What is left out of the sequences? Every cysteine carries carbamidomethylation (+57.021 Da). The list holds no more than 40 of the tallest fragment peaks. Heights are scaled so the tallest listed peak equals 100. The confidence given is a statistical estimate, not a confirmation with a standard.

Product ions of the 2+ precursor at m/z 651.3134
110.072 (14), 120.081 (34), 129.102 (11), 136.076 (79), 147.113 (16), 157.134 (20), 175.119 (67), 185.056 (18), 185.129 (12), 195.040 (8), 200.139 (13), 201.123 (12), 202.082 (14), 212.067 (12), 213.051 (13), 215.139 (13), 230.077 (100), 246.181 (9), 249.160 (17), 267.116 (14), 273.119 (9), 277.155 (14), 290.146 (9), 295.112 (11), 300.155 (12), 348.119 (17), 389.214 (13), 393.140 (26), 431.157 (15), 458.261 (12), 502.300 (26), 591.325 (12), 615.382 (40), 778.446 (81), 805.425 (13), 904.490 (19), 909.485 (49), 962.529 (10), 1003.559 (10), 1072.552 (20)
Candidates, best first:
* DNYMYLLVDR 99%
Modifications: none; Chemical formula: C58H88N14O18S; Error: +0.1 ppm; Cleavages seen: 8 of 9; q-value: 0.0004
Peaks accounted for: {"y_1": 175.12, "y_2": 290.15, "y_3": 389.21, "y_4": 502.30, "y_5": 615.38, "y_6": 778.45, "y_7": 909.49, "y_8": 1072.55, "b_2": 230.08, "b_3": 393.14, "y_2-NH3": 273.12, "b_2-H2O": 212.07, "b_2-NH3": 213.05, "a_2": 202.08, "YL-CO internal": 249.16, "YM-CO internal": 267.12, "YL internal": 277.16, "YM internal": 295.11, "Imm-Y": 136.08}

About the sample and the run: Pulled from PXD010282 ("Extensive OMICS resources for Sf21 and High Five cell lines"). Species in the dataset: Spodoptera frugiperda and Trichoplusia ni. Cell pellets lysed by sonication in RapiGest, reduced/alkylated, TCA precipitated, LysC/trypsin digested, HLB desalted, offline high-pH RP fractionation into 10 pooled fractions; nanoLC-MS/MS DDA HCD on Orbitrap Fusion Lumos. Sample details: strain: Sf21; material: cells; extract: tryptic peptides, high pH reversed-phase prefractionated; method: MaxQuant Andromeda peak list, HCD FTMS. Proteins were cut into peptides with trypsin. Charge deconvolution was applied to those fragments whose charge was readable.